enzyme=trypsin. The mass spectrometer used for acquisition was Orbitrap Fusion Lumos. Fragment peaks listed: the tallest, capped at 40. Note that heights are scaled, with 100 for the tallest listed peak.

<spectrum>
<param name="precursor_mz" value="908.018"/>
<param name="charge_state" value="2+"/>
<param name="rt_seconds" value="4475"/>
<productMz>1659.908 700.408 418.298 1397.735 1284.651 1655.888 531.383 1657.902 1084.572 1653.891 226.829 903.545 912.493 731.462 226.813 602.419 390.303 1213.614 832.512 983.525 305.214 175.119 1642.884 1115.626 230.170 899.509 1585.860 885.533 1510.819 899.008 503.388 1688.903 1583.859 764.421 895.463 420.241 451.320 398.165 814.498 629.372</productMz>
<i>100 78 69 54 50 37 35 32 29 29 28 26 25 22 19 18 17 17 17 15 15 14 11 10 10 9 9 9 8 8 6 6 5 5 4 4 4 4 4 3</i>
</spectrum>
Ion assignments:
175.119	y1
629.372	y5
700.408	y6
912.493	y8
983.525	y9
1084.572	y10
1213.614	y11
1284.651	y12
1397.735	y13
418.298	b1
531.383	b2
602.419	b3
731.462	b4
832.512	b5
903.545	b6
1115.626	b8
895.463	y8-NH3
814.498	b5-H2O
885.533	b6-H2O
390.303	a1
503.388	a2
899.008	parent-H2O++
899.509	parent-NH3++
398.165	int. PDAN
305.214	intact tag
Putative peptide: (+304.21)-LIAETAPDANNLLR (near certain)
Mods: a TMTpro tag on the N-terminus; Matched intensity: 64%; Cleavages seen: 9 of 13; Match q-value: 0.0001; Measured neutral mass: 1814.021 Da; Residues the ladder does not order: P7-D8, N10-L13